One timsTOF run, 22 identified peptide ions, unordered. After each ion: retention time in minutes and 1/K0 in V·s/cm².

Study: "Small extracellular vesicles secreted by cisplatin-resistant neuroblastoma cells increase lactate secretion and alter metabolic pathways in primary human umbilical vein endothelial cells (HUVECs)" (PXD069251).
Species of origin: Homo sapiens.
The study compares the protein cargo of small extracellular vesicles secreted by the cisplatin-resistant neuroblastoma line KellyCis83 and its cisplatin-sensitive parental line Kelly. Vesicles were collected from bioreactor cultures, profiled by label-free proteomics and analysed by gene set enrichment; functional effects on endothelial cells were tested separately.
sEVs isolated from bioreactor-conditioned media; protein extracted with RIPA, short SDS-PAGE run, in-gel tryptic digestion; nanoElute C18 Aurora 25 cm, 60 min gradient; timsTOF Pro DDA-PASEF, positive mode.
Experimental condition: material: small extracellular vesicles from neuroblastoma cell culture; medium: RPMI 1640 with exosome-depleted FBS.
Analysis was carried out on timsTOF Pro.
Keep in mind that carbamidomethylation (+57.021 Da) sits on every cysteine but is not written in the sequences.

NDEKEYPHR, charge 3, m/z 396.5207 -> 1/K0 0.705, RT 8.7 min
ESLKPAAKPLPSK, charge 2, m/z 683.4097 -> 1/K0 0.980, RT 10.8 min
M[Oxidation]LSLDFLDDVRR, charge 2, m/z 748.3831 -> 1/K0 1.048, RT 41.8 min
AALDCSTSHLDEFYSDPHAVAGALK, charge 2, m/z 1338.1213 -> 1/K0 1.315, RT 34.8 min
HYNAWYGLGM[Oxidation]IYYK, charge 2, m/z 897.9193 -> 1/K0 1.126, RT 37.2 min
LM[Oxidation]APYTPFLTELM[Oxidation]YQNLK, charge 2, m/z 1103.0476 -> 1/K0 1.232, RT 51.3 min
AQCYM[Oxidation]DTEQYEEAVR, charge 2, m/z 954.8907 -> 1/K0 1.102, RT 22.3 min
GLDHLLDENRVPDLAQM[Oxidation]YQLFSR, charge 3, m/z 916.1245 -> 1/K0 1.003, RT 45.6 min
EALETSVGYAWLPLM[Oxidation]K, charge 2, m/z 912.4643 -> 1/K0 1.136, RT 46.9 min
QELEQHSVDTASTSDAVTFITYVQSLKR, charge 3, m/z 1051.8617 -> 1/K0 1.261, RT 44.3 min
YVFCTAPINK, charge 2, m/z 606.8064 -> 1/K0 0.906, RT 26.6 min
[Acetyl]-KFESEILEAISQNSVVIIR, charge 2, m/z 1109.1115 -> 1/K0 1.302, RT 56.5 min
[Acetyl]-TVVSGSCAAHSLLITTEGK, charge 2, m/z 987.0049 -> 1/K0 1.249, RT 34.0 min
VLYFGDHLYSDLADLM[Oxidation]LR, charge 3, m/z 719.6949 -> 1/K0 0.976, RT 50.5 min
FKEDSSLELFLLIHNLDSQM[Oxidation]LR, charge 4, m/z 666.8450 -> 1/K0 0.918, RT 52.0 min
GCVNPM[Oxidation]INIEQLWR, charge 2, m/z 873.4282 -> 1/K0 1.083, RT 45.0 min
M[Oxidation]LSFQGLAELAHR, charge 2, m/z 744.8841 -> 1/K0 1.069, RT 38.6 min
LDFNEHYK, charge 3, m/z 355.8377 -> 1/K0 0.698, RT 16.6 min
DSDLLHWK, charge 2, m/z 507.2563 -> 1/K0 0.845, RT 28.0 min
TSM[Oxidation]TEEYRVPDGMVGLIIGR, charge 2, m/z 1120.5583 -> 1/K0 1.265, RT 43.8 min
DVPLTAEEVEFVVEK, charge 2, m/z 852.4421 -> 1/K0 1.080, RT 46.3 min
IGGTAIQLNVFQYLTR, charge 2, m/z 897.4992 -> 1/K0 1.134, RT 54.2 min